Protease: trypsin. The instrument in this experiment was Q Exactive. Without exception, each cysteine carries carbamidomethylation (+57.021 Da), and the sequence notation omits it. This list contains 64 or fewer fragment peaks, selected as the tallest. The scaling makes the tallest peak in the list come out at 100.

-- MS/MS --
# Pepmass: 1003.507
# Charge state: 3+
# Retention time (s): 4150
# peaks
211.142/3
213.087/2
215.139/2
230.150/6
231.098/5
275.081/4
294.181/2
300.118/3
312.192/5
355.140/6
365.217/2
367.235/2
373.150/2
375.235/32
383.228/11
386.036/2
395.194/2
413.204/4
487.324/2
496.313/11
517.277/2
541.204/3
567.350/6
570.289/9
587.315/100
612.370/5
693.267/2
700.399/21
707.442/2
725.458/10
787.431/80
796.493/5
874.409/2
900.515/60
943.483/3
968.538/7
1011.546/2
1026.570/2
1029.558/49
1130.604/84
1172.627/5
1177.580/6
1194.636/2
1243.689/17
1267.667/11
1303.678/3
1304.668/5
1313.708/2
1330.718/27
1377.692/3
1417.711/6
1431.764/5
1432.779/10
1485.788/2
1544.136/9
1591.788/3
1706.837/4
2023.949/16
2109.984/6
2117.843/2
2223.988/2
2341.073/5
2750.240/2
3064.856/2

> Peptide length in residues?
28 residues.

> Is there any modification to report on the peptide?
Yes, the peptide has deamidation on N10.

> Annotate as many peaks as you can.
- y3 +SIR, 375.235
- y5 +PD, 587.315
- y6 +I, 700.399
- y7 +S, 787.431
- y8 +I, 900.515
- y9 +E, 1029.558
- y10 +T, 1130.604
- y11 +L, 1243.689
- y12 +S, 1330.718
- y13 +T, 1431.764
- y14 +C, 1591.788
- b2 +TK, 230.150
- b6, 612.370
- b7 +I, 725.458
- b8 +A, 796.493
- b10 +GN(deam), 968.538
- b12 +GF, 1172.627
- b13 +M, 1303.678
- b14 +N, 1417.711
- y5-NH3, 570.289
- y9-H2O, 1011.546
- y18-NH3, 2023.949
- b7-H2O, 707.442
- b17-H2O++, 874.409
- int(PI), 211.142
- int(PD), 213.087
- int(IT), 215.139
- int(TE), 231.098
- int(NC), 275.081
- int(PIT-H2O), 294.181
- int(PDS), 300.118
- int(PIT), 312.192
- int(PITA), 383.228
- int(SIPD), 413.204
- int(PITAI), 496.313
- int(PITAIA), 567.350

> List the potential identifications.
TKPITAIAGN(deam)GFMNCTSLTEISIPDSIR, almost certain

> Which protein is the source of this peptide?
Leucine-rich repeat domain-containing protein (FUT82_12965, A0A0B7GU73, Treponema phagedenis), residues 98 to 125.